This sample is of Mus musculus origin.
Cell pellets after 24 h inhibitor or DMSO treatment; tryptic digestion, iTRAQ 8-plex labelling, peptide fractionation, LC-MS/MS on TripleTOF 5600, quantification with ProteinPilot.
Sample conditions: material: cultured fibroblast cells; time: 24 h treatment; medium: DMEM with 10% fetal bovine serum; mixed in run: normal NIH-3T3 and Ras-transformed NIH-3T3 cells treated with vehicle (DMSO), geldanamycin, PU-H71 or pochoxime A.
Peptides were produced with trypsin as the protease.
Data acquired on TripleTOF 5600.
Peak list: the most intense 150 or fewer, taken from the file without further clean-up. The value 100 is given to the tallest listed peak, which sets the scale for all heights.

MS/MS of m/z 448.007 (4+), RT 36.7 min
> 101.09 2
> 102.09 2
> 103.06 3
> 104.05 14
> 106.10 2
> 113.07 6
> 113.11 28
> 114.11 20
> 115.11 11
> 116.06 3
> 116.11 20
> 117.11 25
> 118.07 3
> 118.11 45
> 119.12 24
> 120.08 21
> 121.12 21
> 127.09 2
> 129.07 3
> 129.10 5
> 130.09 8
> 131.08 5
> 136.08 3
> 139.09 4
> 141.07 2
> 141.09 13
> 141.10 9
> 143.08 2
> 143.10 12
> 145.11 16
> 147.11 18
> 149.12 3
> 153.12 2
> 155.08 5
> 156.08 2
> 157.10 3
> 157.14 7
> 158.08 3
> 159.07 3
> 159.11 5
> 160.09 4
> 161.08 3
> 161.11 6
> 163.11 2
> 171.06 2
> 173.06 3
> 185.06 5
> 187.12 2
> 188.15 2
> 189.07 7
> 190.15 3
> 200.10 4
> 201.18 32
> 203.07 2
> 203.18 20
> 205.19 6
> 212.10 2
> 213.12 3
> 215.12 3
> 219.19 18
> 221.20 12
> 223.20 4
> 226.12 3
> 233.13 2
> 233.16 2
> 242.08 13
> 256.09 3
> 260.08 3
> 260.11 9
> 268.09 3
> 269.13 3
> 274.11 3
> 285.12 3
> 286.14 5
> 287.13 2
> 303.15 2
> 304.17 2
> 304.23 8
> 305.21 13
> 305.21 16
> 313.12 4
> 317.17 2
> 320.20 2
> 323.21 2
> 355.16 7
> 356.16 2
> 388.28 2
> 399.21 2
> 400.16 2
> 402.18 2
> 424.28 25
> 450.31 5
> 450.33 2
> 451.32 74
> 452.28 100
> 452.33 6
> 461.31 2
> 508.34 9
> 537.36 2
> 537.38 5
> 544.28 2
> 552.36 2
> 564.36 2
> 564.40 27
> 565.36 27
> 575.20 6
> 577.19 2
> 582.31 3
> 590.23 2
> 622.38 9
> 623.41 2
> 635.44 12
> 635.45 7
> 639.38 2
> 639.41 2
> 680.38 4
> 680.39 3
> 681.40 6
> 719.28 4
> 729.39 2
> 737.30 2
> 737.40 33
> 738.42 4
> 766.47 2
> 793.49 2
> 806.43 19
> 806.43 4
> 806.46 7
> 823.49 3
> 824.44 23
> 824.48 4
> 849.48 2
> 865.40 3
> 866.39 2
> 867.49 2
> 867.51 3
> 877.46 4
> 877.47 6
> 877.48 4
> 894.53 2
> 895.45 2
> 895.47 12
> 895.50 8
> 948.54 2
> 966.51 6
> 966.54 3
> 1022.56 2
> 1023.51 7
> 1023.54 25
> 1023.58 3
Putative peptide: [+304.2054]-FLGDSAAGMAIK[+304.2054]
Confidence in the match: 99%
Mods: an iTRAQ 8-plex tag on the N-terminus and an iTRAQ 8-plex tag on K12; Monoisotopic mass: 1788.0065 Da; Share of listed intensity explained: 55%; Organism: Mus musculus; Neutral mass: 1787.999 Da
Fragment matches:
b1: 452.28
y1: 451.32
tag reporter: 118.11
b4: 737.40
tag reporter: 113.11
y2: 564.40
b2: 565.36
b8: 1023.54
tag reporter: 117.11
a1: 424.28
tag reporter: 119.12
b5: 824.44
tag reporter: 121.12
tag reporter: 114.11
tag reporter: 116.11
tag ion: 305.21
Imm-M: 104.05
y3: 635.44
b6: 895.47
tag reporter: 115.11
int AGM: 260.11
b3: 622.38
int GM: 189.07
y5-NH3: 806.46
b7: 966.51
b6-H2O: 877.47
a2: 537.38
int AAG: 200.10
b5-H2O: 806.43
y5: 823.49
int GDS: 260.08
int SA: 159.07
a6: 867.49
y4: 766.47
int AA: 143.08
int SAAG: 287.13
y7-NH3: 948.54
y6: 894.53